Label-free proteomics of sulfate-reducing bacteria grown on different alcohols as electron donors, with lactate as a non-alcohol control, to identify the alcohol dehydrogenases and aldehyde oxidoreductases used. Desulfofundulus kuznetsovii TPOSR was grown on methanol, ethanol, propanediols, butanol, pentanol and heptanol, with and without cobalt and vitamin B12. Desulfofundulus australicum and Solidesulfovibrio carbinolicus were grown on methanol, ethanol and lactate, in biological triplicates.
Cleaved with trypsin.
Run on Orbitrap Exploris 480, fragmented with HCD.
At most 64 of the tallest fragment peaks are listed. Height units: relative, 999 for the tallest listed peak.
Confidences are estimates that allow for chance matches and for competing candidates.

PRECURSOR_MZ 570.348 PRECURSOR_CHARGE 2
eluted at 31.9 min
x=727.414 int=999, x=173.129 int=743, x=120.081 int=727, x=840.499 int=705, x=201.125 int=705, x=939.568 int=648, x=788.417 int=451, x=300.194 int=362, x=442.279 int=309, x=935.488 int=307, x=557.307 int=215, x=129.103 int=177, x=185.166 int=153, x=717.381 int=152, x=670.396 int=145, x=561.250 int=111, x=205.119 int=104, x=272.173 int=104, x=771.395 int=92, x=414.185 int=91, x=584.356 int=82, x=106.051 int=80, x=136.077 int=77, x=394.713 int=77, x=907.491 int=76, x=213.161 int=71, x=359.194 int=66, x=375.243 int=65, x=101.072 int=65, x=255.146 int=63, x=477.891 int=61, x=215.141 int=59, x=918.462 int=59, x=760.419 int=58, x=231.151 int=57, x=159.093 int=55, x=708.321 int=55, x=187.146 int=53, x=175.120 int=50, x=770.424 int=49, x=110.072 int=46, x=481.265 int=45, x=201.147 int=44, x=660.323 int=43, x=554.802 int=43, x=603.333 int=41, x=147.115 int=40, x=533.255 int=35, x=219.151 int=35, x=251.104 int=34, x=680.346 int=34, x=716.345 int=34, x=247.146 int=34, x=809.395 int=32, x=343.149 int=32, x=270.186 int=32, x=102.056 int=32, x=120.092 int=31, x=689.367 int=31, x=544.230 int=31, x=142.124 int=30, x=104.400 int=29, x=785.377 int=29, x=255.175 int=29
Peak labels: 175.120 = y1 +R, 272.173 = y2 +P, 442.279 = y4 +GL, 557.307 = y5 +D, 670.396 = y6 +L, 727.414 = y7 +G, 840.499 = y8 +L, 939.568 = y9 +V, 201.125 = b2 +TV, 300.194 = b3 +V, 255.146 = y2-17, 173.129 = a2, 185.166 = int. VL-28, 213.161 = int. VL
Assignment: TVVLGLDGLPR
Probability correct: 0.99
Also possible: none
Explained intensity: 56%
Protein: Phosphodiesterase (C3Y92_16880, A0A4P6HPW8)
Residues: 8-18
Neutral mass: 1138.681 Da